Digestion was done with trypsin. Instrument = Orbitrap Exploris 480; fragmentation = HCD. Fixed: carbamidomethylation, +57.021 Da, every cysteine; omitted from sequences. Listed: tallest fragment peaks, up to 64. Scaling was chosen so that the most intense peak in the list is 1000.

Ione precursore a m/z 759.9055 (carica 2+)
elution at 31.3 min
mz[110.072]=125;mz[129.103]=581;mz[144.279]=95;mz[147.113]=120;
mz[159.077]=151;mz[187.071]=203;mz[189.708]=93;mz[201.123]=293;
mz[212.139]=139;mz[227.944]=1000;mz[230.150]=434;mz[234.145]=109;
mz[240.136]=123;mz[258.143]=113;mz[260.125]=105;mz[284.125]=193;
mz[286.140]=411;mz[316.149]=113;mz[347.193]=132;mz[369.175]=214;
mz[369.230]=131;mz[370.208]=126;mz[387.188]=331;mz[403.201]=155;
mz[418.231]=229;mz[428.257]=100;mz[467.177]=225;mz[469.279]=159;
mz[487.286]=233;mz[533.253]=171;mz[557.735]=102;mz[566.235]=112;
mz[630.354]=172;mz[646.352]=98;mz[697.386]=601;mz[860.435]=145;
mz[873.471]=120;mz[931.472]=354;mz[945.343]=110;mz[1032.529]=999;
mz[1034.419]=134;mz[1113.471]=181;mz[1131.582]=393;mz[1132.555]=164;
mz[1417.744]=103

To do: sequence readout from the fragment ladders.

At charge 2+, a precursor m/z of 759.9055 gives a neutral mass of 1517.796 Da.

y ions read from the C-terminal end; the starting point is water plus a proton (19.018):
y1 147.113: +128.095 = K
y3 347.193: +200.080 = perhaps A + E (order unknown)
y4 418.231: +71.038 = A
y5 533.253: +115.022 = D
y6 646.352: +113.099 = L/I
y8 860.435: +214.083 = perhaps D + V (order unknown)
y9 931.472: +71.037 = A
y10 1032.529: +101.057 = T
y11 1131.582: +99.053 = V
Delta (MH+ - last y): 387.22 = a gap, left open

b series (read from the N-terminus; start 1.007, a proton):
b2 159.077: +158.070 = perhaps A + S, or G + T (order unknown)
b3 260.125: +101.048 = T
b5 487.286: +227.161 = perhaps K + V (order unknown)
b? 873.471: +386.185 = a gap, left open

Joining the ladders at b 260.125 and y 1131.582: 128.10 = K

Partial sequence: {158.070}TKVTA{214.083}LDA{200.080}K. L is written for L/I.

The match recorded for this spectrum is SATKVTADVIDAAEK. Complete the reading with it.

SA weighs 158.069, for the gap of 158.070.
DV weighs 214.095, for the gap of 214.083.
AE weighs 200.080, for the gap of 200.080.
The whole peptide comes to 1517.794 Da, against 1517.796 measured.

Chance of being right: 0.99
Fragment assignments:
129.103	y(1)-H2O
147.113	y(1)
159.077	b(2)
258.143	y(2)-H2O
260.125	b(3)
286.140	ADV internal
347.193	y(3)
370.208	b(4)-H2O
387.188	VTAD internal
418.231	y(4)
469.279	b(5)-H2O
487.286	b(5)
533.253	y(5)
630.354	y(12)^2+
646.352	y(6)
860.435	y(8)
873.471	b(9)
931.472	y(9)
1032.529	y(10)
1131.582	y(11)